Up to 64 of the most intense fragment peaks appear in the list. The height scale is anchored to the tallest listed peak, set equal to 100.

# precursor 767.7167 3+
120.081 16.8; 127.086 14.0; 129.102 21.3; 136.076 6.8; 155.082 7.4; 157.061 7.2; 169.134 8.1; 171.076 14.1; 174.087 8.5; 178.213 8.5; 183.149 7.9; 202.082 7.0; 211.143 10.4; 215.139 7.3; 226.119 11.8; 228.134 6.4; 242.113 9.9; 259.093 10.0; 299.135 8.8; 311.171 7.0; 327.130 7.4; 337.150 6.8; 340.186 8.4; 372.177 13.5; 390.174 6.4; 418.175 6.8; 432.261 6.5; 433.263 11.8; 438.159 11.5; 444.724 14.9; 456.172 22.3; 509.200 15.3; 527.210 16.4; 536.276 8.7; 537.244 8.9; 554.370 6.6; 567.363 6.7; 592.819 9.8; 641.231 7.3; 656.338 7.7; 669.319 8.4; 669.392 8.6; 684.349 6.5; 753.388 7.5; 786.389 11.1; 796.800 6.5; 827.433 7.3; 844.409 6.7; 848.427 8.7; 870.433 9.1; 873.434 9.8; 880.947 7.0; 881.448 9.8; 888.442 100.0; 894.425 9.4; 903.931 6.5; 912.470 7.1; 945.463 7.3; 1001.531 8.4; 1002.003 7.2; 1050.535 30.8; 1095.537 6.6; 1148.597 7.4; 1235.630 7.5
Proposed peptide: NSPLEGPDQKSFIPVERAEST
Assignment confidence: good, 90%
Mods: none
Chemical formula: C99H157N27O36
Calculated mass: 2300.1285 Da
Share of listed intensity explained: 37%
Bonds covered: 8 of 20
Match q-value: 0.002
Peak assignments:
  888.442 y8+
  444.724 y8++
  1001.531 y9+ +I
  1148.597 y10+ +F
  1235.630 y11+ +S
  880.947 y16++
  945.463 y17++ +E
  1002.003 y18++ +L
  1050.535 y19++ +P
  202.082 b2+ +NS
  299.135 b3+ +P
  870.433 y8-H2O+
  174.087 a2+
  340.186 int PLE
  120.081 immonium F
  881.448 y16++ 13C

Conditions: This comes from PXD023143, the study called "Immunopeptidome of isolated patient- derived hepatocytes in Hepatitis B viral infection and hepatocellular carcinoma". The sample was prepared from Homo sapiens. Sample conditions: extract: HLA-I bound peptides (immunoprecipitation). Enzyme: none (no digestion step). Setup: Orbitrap Fusion Lumos, HCD.